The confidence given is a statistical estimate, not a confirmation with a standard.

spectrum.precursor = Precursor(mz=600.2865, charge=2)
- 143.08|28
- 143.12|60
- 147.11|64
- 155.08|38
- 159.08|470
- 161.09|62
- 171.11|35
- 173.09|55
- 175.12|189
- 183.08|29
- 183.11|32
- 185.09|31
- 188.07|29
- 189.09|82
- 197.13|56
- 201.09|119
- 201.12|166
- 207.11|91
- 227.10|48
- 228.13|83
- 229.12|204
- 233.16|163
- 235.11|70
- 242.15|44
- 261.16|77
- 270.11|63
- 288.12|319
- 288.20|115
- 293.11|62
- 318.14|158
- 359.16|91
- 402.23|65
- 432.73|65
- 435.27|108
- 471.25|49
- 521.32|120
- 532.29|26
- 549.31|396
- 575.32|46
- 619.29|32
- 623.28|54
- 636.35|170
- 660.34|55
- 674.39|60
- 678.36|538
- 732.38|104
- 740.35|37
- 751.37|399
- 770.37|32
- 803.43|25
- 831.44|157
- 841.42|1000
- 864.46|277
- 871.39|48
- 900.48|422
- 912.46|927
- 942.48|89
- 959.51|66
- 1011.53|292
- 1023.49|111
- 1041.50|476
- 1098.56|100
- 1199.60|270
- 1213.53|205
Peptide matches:
#1 SAEAYENFLR (prob. 99%)
Modifications: none | Theoretical neutral mass: 1198.5619 Da | Matched intensity: 56% | Bonds covered: 8 of 9 | Protein match: Paired amphipathic helix protein Sin3a (Sin3a, Q60520) | Residues: 477-486 | Taxon: Mus musculus
Fragment ions: 159.08 b2, 173.09 internal AE-28, 175.12 y1, 183.08 internal AE-18, 201.09 internal AE, 207.11 internal AY-28, 233.16 internal FL-28, 235.11 internal AY, 261.16 internal FL, 270.11 b3-18, 288.12 b3, 288.20 y2, 293.11 internal YE, 359.16 b4, 435.27 y3, 532.29 y4-17, 549.31 y4, 660.34 y5-18, 678.36 y5, 841.42 y6, 912.46 y7, 1023.49 y8-18, 1041.50 y8

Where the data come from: The material is from Mus musculus. The sample: material: RNA pull-down eluate from differentiated neuronal cell lysate; extract: desthiobiotinylated RNA affinity purification. Enzymatic digestion was performed using trypsin. The mass spectrometer was Q Exactive HF. Where isotope peaks gave a fragment's charge, it was converted to its singly charged m/z.